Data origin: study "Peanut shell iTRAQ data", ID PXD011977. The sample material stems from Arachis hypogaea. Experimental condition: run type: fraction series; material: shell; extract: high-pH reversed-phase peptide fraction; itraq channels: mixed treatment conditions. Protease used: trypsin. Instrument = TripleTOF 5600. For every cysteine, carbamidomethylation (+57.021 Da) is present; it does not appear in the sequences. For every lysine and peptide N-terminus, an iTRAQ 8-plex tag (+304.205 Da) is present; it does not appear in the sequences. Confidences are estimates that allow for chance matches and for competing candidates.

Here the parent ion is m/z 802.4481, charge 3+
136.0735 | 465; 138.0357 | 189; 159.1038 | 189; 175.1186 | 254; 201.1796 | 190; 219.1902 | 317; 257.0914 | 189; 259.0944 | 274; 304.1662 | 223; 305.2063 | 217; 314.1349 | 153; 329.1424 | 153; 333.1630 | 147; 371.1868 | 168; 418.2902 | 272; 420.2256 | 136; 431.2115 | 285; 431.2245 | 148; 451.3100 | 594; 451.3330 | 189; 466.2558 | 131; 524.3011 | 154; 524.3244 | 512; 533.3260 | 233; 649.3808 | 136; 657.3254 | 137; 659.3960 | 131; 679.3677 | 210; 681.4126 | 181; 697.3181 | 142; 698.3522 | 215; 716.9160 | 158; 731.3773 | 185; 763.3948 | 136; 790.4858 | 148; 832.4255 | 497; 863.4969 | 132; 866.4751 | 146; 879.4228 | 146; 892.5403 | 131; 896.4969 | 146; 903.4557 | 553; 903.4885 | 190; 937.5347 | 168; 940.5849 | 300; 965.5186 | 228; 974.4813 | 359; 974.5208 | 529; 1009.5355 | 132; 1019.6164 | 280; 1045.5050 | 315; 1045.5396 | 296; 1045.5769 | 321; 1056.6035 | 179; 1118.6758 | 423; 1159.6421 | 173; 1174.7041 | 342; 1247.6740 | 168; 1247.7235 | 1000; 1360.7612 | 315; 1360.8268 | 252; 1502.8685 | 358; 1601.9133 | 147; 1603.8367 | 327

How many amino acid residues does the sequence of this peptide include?
Peptide length = 19 residues.

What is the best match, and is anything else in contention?
RFPTLQAELAAATNEALER
Reliability: confident, 99%

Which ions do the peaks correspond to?
175.12: y1, 304.17: y2, 731.38: y6, 832.43: y7, 903.46: y8, 974.48: y9, 1045.54: y10, 524.32: b6(2+), 1118.68: b7, 1247.72: b8, 1360.83: b9, 1502.87: b11